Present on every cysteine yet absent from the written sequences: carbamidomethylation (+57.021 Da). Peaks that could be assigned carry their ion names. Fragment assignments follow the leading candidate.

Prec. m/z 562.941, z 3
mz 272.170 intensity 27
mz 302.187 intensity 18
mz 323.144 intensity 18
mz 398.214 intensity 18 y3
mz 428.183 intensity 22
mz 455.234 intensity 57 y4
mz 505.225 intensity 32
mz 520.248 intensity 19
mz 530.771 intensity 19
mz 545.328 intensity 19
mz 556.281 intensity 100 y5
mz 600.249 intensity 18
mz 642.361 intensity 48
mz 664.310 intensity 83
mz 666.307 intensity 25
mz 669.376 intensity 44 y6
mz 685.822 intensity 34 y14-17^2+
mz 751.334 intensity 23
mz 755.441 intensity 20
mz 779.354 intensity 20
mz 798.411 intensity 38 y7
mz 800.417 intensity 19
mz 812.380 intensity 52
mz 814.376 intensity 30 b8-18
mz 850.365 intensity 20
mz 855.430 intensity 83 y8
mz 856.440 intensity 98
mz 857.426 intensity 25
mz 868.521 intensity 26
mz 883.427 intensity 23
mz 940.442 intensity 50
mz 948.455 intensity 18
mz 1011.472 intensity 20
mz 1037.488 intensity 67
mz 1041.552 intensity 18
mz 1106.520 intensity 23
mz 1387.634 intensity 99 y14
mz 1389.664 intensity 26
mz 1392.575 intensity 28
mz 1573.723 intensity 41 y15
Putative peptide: LWDSGSSVGEITGHNK (near certain)
Elemental formula: C72H111N21O26
Bonds covered: 8 of 15
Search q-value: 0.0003
Protein's organism: Homo sapiens
Precursor neutral mass: 1685.801 Da
Peptide ends: one end was not made by the enzyme
Residues the ladder does not order: D3-V8, H14-K16

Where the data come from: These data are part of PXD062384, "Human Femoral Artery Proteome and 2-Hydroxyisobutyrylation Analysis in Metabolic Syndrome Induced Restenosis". The sample derives from Homo sapiens. Peptides were produced with trypsin as the protease. MS instrument: timsTOF Pro. Peaks come from MaxQuant's processed lists, in which most multiply charged fragments are given as 1+.